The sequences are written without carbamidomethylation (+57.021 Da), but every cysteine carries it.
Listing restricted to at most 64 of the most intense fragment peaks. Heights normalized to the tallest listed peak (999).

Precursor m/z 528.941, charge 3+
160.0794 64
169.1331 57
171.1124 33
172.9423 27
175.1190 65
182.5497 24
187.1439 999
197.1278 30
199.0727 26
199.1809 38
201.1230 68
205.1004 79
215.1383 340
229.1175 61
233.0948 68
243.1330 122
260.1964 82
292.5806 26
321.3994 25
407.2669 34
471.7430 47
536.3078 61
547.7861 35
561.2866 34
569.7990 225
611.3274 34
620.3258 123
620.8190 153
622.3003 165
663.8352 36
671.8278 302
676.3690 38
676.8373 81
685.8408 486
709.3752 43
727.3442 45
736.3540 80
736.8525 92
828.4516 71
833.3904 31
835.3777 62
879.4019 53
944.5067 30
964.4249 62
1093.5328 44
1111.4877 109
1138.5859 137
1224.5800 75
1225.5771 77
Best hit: TLMTPSRFDEFLK (99%)
Formula: C72H113N17O21S
Intensity explained: 55%
Cleavages seen: 6 of 12
Organism: Aquifex aeolicus
Measured neutral mass: 1583.801 Da
Annotation:
260.1964,y2+
407.2669,y3+
536.3078,y4+
1138.5859,y9+
569.7990,y9++
620.3258,y10++
685.8408,y11++
215.1383,b2+
561.2866,y9-NH3++
676.8373,y11-H2O++
197.1278,b2-H2O+
187.1439,a2+
205.1004,int MT-CO
233.0948,int MT

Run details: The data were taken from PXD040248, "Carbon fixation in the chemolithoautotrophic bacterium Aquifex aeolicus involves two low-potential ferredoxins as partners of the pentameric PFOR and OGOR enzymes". Sample species: Aquifex aeolicus. Experimental condition: strain: VF5; material: cells; medium: SME mineral medium with H2/CO2 and thiosulfate; time: late exponential phase; extract: soluble fraction. Digested with trypsin. The measurements used Q Exactive as the mass spectrometer and HCD for fragmentation.